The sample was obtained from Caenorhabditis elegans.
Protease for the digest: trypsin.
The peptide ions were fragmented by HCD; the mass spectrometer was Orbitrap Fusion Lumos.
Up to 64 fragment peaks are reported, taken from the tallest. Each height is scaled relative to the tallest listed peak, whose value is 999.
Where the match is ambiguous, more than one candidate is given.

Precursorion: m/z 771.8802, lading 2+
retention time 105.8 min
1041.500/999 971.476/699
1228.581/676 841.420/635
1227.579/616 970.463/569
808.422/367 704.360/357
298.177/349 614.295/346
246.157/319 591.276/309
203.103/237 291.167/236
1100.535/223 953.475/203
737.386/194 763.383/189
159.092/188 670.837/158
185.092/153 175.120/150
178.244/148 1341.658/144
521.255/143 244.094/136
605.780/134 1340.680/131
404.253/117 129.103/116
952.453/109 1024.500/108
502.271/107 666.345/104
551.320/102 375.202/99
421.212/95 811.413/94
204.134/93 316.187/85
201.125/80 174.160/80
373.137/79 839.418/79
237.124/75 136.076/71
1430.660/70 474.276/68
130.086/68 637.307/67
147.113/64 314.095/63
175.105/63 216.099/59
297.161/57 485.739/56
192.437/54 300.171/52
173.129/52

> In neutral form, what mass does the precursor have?
Take the m/z, subtract 1.00728, multiply what remains by 2, and you get 1541.746 Da.

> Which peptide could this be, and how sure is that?
TTIWAEHLSEEAR
Probability: 0.99

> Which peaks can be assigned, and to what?
imm. W: 159.092
internal LS-CO: 173.129
a2: 175.105
y1: 175.120
b2-H2O: 185.092
internal LS: 201.125
b2: 203.103
y2: 246.157
b3-H2O: 298.177
internal IW: 300.171
b3: 316.187
y3: 375.202
y7 2+: 421.212
a4: 474.276
y8 2+: 485.739
b4: 502.271
y9 2+: 521.255
y5: 591.276
y10-NH3 2+: 605.780
y10 2+: 614.295
y11 2+: 670.837
y6: 704.360
a7: 811.413
b7: 839.418
y7: 841.420
y8-H2O: 952.453
y8: 970.463
y9: 1041.500
y10: 1227.579
y10 isotope: 1228.581
y11: 1340.680

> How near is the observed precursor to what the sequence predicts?
The deviation from the calculated m/z of 771.8810 is -1.0 ppm.

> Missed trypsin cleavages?
The peptide contains none.

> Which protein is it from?
Large ribosomal subunit protein uL3 (rpl-3, P50880), residues 103 to 115.

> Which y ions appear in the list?
y1, y2, y3, y5, y6, y7, y8, y9, y10 and y11.